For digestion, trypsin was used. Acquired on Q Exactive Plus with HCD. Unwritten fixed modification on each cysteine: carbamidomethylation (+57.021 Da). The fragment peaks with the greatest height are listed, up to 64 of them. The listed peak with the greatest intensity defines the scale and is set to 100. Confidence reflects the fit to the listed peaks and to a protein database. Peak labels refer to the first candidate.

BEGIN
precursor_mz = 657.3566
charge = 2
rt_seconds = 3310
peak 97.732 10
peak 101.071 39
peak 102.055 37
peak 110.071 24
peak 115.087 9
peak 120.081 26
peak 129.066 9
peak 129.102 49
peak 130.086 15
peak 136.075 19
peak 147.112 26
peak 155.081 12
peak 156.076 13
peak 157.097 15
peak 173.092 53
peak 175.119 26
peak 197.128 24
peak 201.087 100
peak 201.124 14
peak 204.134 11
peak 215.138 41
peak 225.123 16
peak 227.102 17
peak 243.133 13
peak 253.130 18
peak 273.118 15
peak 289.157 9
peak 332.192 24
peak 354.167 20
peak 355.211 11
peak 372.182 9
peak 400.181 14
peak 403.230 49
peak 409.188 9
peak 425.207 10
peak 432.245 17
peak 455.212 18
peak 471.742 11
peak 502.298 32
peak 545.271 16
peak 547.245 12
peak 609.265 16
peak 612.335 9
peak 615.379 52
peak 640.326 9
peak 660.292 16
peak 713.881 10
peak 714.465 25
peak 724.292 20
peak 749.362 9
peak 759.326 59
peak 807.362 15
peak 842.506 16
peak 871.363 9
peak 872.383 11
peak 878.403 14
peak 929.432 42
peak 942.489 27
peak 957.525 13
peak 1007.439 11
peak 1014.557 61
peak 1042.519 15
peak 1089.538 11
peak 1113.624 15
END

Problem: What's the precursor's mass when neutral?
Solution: Mass (neutral) 1312.699 Da, computed as (m/z − 1.00728) × 2.

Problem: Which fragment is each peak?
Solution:
y1 +K: 147.112
y3 +GQ: 332.192
y4 +A: 403.230
y5 +V: 502.298
y6 +L: 615.379
y8 +QV: 842.506
y9 +D: 957.525
y10 +G: 1014.557
y11 +V: 1113.624
b2 +AE: 201.087
y1-H2O: 129.102
y1-NH3: 130.086
a2: 173.092
int(VGDQ): 400.181
immonium Q: 101.071
immonium E: 102.055

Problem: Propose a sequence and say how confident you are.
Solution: AEVGDQVLVAGQK (0.99)